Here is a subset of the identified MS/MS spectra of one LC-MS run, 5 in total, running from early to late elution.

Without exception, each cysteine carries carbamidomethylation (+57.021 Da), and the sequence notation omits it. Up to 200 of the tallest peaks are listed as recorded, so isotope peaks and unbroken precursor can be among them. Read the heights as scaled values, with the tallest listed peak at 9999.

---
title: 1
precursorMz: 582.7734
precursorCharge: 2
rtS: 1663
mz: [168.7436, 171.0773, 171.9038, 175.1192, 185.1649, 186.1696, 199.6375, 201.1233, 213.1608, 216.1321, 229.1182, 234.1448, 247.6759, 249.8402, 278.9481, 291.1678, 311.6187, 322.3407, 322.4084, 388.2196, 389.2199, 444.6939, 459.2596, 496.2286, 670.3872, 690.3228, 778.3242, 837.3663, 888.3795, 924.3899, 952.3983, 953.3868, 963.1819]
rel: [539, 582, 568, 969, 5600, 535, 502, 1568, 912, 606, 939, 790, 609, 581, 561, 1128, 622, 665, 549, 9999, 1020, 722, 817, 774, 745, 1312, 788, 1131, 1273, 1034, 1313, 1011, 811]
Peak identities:
185.16  a2
186.17  a2 13C
201.12  int LD-CO
213.16  b2
216.13  y2-H2O
229.12  int LD
234.14  y2
291.17  y3
388.22  y4
389.22  y4 13C
459.26  y5
690.32  y7
837.37  y8
952.40  y9
Candidate: VLDM[+15.9949]CAAPGSK
Probability: 0.95
Lower-ranked matches: none

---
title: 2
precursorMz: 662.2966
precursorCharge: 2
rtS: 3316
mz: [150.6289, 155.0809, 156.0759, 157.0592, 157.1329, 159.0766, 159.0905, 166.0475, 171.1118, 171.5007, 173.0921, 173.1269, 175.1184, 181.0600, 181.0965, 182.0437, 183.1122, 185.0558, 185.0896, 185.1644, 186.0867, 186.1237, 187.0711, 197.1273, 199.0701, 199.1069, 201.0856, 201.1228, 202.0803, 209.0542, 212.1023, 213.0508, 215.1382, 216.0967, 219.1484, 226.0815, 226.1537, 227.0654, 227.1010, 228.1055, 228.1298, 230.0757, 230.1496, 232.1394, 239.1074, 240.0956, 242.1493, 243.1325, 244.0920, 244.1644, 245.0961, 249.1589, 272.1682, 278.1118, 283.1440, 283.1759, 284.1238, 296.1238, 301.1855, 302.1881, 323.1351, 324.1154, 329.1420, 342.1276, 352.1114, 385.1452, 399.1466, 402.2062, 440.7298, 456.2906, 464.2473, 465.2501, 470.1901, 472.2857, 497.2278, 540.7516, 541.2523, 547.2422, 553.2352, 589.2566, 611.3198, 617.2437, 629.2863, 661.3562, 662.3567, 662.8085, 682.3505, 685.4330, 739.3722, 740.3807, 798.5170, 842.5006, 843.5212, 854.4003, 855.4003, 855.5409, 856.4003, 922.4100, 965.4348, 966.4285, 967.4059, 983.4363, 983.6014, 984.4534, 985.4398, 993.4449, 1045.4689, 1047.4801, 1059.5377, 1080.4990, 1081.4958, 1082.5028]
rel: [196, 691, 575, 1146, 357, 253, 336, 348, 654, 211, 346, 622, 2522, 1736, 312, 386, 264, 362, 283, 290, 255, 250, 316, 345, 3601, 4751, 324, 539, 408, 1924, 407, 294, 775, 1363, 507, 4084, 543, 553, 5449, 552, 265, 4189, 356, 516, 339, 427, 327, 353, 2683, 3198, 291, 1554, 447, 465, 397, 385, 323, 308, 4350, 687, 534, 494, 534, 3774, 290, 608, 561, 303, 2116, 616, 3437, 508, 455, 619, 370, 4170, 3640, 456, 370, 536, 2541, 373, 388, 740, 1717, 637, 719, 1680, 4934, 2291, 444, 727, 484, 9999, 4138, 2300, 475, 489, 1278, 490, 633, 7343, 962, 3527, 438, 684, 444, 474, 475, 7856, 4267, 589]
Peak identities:
155.08  int GP
199.11  int PE-CO
212.10  int NP
216.10  a2
226.08  b2-H2O
226.15  y2-H2O
227.07  b2-NH3
227.10  int PE
228.11  int PE 13C
244.09  b2
244.16  y2
245.10  b2 13C
283.18  y3-H2O
301.19  y3
302.19  y3 13C
323.14  b3-H2O
324.12  b3-NH3
342.13  int PED
399.15  int PEDG
464.25  y4
465.25  y4 13C
470.19  b4
540.75  y10++
541.25  y10++ 13C
589.26  y11-NH3++
611.32  y5
682.35  y6
739.37  y7
740.38  y7 13C
854.40  y8
855.40  y8 13C
856.40  y8 13C2
965.43  y9-H2O
983.44  y9
1080.50  y10
1081.50  y10 13C
1082.50  y10 13C2
Candidate: ENPEDGAFYGPK
Probability: 0.99
Lower-ranked matches: none

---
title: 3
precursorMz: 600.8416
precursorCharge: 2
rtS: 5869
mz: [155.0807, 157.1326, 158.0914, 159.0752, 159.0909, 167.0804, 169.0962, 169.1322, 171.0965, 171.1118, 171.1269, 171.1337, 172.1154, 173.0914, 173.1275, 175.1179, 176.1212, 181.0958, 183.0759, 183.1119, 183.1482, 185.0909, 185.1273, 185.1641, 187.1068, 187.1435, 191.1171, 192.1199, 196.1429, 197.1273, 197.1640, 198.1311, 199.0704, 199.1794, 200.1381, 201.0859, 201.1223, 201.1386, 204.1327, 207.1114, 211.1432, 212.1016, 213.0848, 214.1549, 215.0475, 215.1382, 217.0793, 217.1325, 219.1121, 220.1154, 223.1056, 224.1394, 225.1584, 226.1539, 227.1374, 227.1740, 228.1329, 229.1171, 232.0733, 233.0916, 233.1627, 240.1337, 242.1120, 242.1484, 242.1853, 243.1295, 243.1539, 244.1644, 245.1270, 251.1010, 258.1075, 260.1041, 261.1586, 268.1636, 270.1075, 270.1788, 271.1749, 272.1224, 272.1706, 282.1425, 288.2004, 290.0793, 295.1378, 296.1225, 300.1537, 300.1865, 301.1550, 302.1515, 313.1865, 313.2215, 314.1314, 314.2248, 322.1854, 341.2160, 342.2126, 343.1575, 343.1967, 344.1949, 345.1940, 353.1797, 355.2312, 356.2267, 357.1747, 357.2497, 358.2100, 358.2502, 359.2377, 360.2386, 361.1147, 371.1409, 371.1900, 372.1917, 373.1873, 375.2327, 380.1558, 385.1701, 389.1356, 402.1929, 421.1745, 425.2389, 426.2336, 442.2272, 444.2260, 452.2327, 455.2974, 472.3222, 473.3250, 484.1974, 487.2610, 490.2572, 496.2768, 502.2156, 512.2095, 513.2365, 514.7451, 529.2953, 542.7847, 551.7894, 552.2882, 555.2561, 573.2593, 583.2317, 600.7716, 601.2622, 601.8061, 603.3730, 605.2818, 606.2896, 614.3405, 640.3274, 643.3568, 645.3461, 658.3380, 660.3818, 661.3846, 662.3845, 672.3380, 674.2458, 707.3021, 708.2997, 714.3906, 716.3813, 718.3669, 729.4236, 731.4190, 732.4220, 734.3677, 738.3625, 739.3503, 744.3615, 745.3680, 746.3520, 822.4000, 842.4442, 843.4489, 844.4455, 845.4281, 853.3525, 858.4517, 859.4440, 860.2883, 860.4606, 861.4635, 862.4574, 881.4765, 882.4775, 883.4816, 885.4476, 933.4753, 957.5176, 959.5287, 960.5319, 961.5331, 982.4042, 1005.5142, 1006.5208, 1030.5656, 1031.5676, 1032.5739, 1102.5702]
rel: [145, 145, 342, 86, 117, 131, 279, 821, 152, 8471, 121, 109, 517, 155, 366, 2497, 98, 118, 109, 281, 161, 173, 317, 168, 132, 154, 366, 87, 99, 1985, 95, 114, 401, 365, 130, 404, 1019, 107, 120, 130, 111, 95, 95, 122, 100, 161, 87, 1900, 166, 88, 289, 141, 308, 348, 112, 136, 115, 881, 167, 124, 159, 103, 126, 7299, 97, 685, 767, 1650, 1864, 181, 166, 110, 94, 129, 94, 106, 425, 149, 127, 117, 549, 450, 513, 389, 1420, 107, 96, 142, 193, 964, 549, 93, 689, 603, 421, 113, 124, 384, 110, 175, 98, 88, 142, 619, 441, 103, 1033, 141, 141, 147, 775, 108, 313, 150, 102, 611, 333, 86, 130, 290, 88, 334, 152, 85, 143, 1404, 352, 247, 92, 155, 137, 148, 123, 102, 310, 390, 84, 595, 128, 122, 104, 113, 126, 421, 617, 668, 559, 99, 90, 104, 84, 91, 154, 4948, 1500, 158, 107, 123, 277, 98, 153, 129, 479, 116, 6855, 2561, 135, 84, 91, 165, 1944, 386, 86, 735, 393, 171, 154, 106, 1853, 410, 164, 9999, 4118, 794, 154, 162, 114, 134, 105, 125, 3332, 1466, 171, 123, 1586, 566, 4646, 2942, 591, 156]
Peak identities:
157.13  int LA-CO
158.09  y1-NH3
171.11  b2
172.12  b2 13C
173.09  int EA-CO
175.12  y1
176.12  y1 13C
183.08  int EA-H2O
185.13  int LA
201.09  int EA
201.12  int VE-CO
214.15  a3
224.14  b3-H2O
229.12  int VE
242.15  b3
243.15  b3 13C
258.11  int EAG
260.10  int AGM
270.18  int VAV
271.17  y2-NH3
282.14  int AVE-H2O
288.20  y2
300.15  int AVE
301.16  int AVE 13C
302.15  int GML
313.22  a4
314.22  a4 13C
322.19  y6-NH3++
341.22  b4
342.21  y3-NH3
357.17  int VEAG
359.24  y3
360.24  y3 13C
371.19  int AVEA
372.19  int AVEA 13C
373.19  int AGML
455.30  y4-NH3
472.32  y4
473.33  y4 13C
643.36  y6-NH3
660.38  y6
661.38  y6 13C
662.38  y6 13C2
714.39  y7-NH3
731.42  y7
732.42  y7 13C
842.44  b9
843.45  b9 13C
844.45  b9 13C2
860.46  y8
861.46  y8 13C
959.53  y9
960.53  y9 13C
961.53  y9 13C2
1030.57  y10
1031.57  y10 13C
1032.57  y10 13C2
Candidate: AVAVEAGMLALR
Probability: 0.99
Lower-ranked matches: none

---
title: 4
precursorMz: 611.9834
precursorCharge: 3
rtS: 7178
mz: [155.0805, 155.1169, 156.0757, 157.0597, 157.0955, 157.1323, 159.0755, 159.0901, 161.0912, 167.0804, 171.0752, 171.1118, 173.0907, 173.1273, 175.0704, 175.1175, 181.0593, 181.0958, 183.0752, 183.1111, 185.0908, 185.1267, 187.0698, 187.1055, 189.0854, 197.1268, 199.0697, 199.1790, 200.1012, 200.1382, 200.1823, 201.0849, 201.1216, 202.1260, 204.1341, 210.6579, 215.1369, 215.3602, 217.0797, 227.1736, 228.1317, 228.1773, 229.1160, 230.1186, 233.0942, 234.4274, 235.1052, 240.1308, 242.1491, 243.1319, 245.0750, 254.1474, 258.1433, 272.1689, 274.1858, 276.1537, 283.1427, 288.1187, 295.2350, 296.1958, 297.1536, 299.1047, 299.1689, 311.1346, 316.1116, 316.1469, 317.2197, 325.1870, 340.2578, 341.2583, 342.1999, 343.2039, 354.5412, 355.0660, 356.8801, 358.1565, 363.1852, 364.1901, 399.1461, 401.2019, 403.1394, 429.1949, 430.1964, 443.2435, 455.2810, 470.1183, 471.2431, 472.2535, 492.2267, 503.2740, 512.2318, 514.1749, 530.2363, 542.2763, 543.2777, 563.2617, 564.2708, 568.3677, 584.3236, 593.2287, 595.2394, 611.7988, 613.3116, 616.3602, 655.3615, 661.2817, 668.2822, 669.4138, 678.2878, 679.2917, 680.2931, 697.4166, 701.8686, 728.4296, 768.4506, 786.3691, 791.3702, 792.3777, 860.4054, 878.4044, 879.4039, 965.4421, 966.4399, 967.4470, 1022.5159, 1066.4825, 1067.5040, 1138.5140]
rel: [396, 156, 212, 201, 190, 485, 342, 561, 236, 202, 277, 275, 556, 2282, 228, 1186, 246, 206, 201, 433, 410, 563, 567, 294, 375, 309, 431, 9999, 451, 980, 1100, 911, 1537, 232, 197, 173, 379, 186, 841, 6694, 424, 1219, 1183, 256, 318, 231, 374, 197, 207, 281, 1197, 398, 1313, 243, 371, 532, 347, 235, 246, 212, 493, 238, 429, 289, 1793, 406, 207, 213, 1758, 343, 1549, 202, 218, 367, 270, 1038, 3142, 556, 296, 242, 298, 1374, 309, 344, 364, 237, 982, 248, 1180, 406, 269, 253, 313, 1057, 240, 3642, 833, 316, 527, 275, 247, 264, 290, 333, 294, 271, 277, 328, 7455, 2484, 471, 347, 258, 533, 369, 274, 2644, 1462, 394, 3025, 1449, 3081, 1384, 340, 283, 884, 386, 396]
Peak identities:
157.06  int SS-H2O
159.08  int DA-CO
161.09  int TS-CO
171.08  int TS-H2O
173.09  y3-H2O++
173.13  int SL-CO
175.07  int SS
183.08  int EA-H2O
183.11  int SL-H2O
187.07  int DA
189.09  int TS
199.07  int ES-H2O
199.18  a2
200.18  a2 13C
201.08  int EA
201.12  int SL
202.13  int SL 13C
217.08  int ES
227.17  b2
228.18  b2 13C
229.12  int LD
230.12  int LD 13C
245.08  int DE
258.14  y2-H2O
276.15  y2
288.12  int AES
316.11  int DEA
316.15  int SLD
340.26  b3
341.26  b3 13C
342.20  int LLD
343.20  int LLD 13C
358.16  int LDE
363.19  y3
364.19  y3 13C
429.19  int LDEA
430.20  int LDEA 13C
455.28  int LLLD
471.24  int LLDE
492.23  y4
563.26  y5
568.37  b5
669.41  a6
678.29  y6
679.29  y6 13C
680.29  y6 13C2
697.42  b6
768.45  b7
791.37  y7
792.38  y7 13C
878.40  y8
879.40  y8 13C
965.44  y9
966.44  y9 13C
967.45  y9 13C2
1066.48  y10
Candidate: ILLLDEATSSLDAESEK
Probability: 0.99
Lower-ranked matches: none

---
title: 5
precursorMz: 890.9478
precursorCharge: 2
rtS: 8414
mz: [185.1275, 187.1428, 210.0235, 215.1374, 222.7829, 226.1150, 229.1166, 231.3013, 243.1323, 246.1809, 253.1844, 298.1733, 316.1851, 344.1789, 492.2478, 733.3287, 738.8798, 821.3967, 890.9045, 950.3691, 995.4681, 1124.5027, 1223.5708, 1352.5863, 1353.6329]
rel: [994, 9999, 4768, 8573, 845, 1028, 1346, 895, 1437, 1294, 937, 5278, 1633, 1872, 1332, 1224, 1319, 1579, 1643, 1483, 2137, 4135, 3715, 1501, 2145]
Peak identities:
187.14  a2
215.14  b2
229.12  int EV
243.13  int LE
246.18  y2
298.17  b3-H2O
316.19  b3
344.18  int TLE
492.25  y4
821.40  y7
995.47  y9
1124.50  y10
1223.57  y11
Candidate: TITLEVESSDTIDMVK
Probability: 0.99
Lower-ranked matches: none

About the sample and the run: The digest was prepared with trypsin. Peptides were fragmented with HCD and the spectra were recorded on Q Exactive.